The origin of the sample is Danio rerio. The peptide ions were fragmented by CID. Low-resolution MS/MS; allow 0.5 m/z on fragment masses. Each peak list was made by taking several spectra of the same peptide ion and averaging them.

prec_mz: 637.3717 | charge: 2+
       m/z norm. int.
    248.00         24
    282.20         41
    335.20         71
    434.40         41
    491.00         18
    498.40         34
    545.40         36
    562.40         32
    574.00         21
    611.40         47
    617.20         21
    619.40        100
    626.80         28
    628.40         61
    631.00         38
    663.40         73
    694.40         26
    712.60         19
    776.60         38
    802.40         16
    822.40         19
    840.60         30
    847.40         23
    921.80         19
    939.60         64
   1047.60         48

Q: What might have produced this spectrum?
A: LLAEALTQVSTK
Probability correct: 99%

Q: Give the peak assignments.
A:
663.40 y6+
335.20 y3+
939.60 b9+
628.40 prec-H2O++
1047.60 y10+
611.40 b6+
434.40 y4+
776.60 y7+
498.40 b5+
562.40 y5+
840.60 b8+
694.40 b7-H2O+
248.00 y2+
847.40 y8+
822.40 b8-H2O+
712.60 b7+

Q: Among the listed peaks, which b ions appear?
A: b5, b6, b7, b8 and b9.

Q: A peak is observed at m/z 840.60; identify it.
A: The identity of the m/z 840.60 peak is b8+: the first 8 residues (LLAEALTQ), charge 1+.

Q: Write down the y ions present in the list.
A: y2, y3, y4, y5, y6, y7, y8 and y10.